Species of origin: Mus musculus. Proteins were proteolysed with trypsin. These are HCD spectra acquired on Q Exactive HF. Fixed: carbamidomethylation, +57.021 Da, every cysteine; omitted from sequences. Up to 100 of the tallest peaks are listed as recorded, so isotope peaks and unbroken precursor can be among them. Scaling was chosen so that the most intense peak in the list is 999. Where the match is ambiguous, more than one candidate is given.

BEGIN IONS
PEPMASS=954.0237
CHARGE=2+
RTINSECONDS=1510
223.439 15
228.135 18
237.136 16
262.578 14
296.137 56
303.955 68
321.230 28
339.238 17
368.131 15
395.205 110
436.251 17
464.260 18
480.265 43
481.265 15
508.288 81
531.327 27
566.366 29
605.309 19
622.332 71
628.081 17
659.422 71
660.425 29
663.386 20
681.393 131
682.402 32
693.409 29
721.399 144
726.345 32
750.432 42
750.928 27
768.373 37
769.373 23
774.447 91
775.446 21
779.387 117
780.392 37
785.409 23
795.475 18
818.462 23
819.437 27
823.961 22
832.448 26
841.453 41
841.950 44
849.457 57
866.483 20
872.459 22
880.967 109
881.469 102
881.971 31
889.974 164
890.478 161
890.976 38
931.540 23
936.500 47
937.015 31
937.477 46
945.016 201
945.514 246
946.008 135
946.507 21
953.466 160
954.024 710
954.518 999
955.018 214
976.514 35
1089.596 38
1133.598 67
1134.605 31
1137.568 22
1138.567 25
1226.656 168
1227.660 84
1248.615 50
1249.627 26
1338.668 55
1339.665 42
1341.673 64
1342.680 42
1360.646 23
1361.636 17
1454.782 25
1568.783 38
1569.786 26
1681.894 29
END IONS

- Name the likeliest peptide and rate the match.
  KPLNIDHLSDDKLRDK, near certain

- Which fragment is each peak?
  531.33 = y4; 659.42 = y5; 774.45 = y6; 976.51 = y8; 1089.60 = y9; 1226.66 = y10; 1341.67 = y11; 1454.78 = y12; 1568.78 = y13; 1681.89 = y14; 841.45 = y14²⁺; 889.97 = y15²⁺; 339.24 = b3; 566.37 = b5; 681.39 = b6; 818.46 = b7; 931.54 = b8; 1133.60 = b10; 1248.62 = b11; 880.97 = b15²⁺; 872.46 = y7-NH3; 605.31 = y10-NH3²⁺; 832.45 = y14-H2O²⁺; 321.23 = b3-H2O; 436.25 = b4-NH3; 663.39 = b6-H2O; 945.02 = precursor-H2O²⁺; 954.02 = precursor²⁺; 228.14 = int LN; 660.43 = y5 isotope; 682.40 = b6 isotope; 775.45 = y6 isotope; 841.95 = y14²⁺ isotope; 881.47 = b15²⁺ isotope; 881.97 = b15²⁺ 2nd isotope; 890.48 = y15²⁺ isotope; 890.98 = y15²⁺ 2nd isotope; 945.51 = precursor-H2O²⁺ isotope; 946.01 = precursor-H2O²⁺ 2nd isotope; 946.51 = precursor-H2O²⁺ 3rd isotope; 954.52 = precursor²⁺ isotope; 955.02 = precursor²⁺ 2nd isotope; 1134.61 = b10 isotope; 1227.66 = y10 isotope; 1249.63 = b11 isotope; 1342.68 = y11 isotope; 1569.79 = y13 isotope

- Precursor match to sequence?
  +2.9 ppm, based on a calculated m/z of 954.0209.

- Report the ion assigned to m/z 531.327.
  The peak at m/z 531.327 belongs to y4, i.e. the last 4 residues (LRDK), charge 1+.

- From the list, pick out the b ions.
  b3, b5, b6, b7, b8, b10, b11 and b15.

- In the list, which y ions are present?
  y4, y5, y6, y8, y9, y10, y11, y12, y13, y14 and y15.